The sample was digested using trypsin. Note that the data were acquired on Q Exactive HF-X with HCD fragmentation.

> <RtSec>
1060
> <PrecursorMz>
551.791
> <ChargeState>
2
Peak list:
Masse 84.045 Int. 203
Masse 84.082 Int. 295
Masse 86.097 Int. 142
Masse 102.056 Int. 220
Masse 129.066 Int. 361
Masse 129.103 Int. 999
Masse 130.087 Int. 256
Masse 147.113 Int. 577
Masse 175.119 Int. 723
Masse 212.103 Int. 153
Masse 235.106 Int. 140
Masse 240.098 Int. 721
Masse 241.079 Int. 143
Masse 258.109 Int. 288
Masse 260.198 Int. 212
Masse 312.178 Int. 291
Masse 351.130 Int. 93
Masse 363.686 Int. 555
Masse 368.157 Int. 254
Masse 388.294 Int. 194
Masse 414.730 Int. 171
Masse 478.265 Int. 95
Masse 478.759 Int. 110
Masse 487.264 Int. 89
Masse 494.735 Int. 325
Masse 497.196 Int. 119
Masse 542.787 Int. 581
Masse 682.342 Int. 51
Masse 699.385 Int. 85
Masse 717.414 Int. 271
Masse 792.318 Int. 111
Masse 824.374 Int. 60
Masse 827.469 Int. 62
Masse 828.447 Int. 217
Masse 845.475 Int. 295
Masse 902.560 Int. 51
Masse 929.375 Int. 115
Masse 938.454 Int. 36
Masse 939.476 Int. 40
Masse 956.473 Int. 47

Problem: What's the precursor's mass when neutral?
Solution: 1101.567 Da, where the mass equals 2 times (m/z − 1.00728).

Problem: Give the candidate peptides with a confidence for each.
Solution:
1. EQQEAEKLK - very strong

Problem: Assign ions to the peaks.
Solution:
* 84.045 = imm(E-H2O)
* 84.082 = imm(K-NH3)
* 86.097 = imm(L/I)
* 102.056 = a1
* 129.103 = y1-H2O
* 130.087 = y1-NH3
* 147.113 = y1
* 240.098 = b2-H2O
* 241.079 = b2-NH3
* 258.109 = b2
* 260.198 = y2
* 368.157 = b3-H2O
* 388.294 = y3
* 414.730 = y7-NH3 2+
* 478.265 = y8-H2O 2+
* 478.759 = y8-NH3 2+
* 487.264 = y8 2+
* 497.196 = b4-H2O
* 542.787 = precursor-H2O 2+
* 717.414 = y6
* 827.469 = y7-H2O
* 828.447 = y7-NH3
* 845.475 = y7
* 938.454 = b8-H2O
* 956.473 = b8

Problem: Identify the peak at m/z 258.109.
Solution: m/z 258.109 is labelled b2, which refers to the first 2 residues (EQ), charge 1+.

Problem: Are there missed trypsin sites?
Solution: 1 left uncut: after K7.